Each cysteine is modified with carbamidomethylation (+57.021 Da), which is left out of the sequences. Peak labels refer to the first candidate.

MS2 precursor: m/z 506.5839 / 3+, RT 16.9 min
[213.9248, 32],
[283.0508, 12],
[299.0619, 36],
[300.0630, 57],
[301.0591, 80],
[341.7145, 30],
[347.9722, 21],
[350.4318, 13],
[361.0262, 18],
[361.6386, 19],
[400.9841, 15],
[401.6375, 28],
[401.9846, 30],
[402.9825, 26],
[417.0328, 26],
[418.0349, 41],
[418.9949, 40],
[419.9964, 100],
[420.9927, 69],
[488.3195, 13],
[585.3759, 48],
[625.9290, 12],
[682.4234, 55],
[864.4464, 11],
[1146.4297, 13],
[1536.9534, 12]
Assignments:
- 682.42: y5
- 585.38: y4
- 341.71: y5++
- 488.32: y3
Peptide candidates:
- NPENHEDPPLK(+72.02)R (tentative)
Observed mass: 1516.730 Da

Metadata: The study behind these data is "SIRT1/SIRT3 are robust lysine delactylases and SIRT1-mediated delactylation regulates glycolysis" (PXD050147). Sample source (organism): Homo sapiens. The peptides come from proteins digested with trypsin. Instrument and fragmentation method: Q Exactive HF, HCD.